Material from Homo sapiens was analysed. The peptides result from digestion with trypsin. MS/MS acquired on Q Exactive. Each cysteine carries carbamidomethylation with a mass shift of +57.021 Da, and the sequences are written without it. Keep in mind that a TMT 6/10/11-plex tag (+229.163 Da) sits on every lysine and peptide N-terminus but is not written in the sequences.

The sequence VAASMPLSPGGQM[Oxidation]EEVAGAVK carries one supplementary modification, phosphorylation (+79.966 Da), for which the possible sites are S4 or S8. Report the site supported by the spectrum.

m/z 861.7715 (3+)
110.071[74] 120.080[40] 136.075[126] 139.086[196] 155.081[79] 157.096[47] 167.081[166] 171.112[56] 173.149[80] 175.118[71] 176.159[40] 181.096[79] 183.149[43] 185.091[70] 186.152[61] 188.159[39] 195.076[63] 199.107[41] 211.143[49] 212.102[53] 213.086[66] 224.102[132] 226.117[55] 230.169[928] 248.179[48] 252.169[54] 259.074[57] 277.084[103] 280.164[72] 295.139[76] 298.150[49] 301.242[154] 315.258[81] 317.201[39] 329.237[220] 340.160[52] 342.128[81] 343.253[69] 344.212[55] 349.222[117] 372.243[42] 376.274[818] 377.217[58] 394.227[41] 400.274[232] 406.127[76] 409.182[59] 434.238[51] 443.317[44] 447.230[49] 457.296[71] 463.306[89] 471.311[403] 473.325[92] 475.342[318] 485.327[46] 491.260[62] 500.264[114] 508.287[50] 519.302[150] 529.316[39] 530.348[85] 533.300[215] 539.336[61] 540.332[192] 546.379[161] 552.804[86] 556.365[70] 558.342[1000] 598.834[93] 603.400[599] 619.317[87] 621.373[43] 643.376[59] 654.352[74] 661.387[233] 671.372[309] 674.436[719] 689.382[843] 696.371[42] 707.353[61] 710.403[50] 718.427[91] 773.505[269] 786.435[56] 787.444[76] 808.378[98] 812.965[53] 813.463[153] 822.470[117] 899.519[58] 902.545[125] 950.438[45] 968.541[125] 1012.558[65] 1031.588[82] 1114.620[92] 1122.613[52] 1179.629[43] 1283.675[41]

Assigned site S8: VAASMPLS[Phospho]PGGQM[Oxidation]EEVAGAVK. The evidence from b4 at 558.342, b5 at 689.382 and b7 at 899.519 fits S8 and not S4.

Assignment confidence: very high, 99%
Ion assignments: PG internal = 155.081, VA internal = 171.112, PL-CO internal = 183.149, PL internal = 211.143, PGG internal = 212.102, intact tag = 230.169, M[Oxidation]E-H2O internal = 259.074, M[Oxidation]E internal = 277.084, a1 = 301.242, b1 = 329.237, PGGQ internal = 340.160, y1 = 376.274, b2 = 400.274, M[Oxidation]EE internal = 406.127, a3 = 443.317, b3 = 471.311, y2 = 475.342, a4 = 530.348, b4-H2O = 540.332, y3 = 546.379, b4 = 558.342, y4 = 603.400, a5 = 661.387, b5-H2O = 671.372, y5 = 674.436, b5 = 689.382, y6 = 773.505, b6 = 786.435, b7 = 899.519, y7 = 902.545, b8-H3PO4 = 968.541, y8 = 1031.588, y9-CH4SO = 1114.620, b10-H3PO4 = 1122.613, b11-H3PO4 = 1179.629